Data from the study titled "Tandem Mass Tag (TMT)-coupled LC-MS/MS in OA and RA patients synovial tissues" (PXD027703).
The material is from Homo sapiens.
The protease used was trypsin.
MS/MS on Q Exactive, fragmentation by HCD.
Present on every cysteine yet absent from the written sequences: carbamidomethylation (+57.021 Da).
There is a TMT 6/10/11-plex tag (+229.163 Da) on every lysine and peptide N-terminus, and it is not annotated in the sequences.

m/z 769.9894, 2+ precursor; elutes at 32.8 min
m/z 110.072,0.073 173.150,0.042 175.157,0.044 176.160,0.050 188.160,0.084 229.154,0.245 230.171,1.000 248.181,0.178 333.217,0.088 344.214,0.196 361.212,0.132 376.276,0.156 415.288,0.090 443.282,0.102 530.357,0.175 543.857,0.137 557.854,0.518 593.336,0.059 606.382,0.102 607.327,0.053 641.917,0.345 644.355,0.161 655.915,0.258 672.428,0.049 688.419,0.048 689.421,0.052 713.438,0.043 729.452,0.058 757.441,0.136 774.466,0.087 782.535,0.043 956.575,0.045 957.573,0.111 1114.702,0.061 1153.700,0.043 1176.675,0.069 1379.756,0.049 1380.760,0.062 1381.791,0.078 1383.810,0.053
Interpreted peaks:
230.171 whole tag
557.854 b6 2+
655.915 b8 2+
229.154 y2
344.214 b1
644.355 b4
757.441 b5
443.282 b2
606.382 b7 2+
415.288 a2
1114.702 b6
729.452 a5
672.428 internal SNLK
782.535 y5
Sequences that fit:
- NVSNLKPVPL (very high, 99%)
Monoisotopic mass: 1537.9598 Da
Precursor error: +2.9 ppm
Share of listed intensity explained: 56%
Bonds covered: 7 of 9
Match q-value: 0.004
Protein: Saccharopine dehydrogenase-like oxidoreductase (SCCPDH, Q8NBX0)
Position in protein: 215-224
Observed mass: 1537.964 Da
Specificity: one end was not made by the enzyme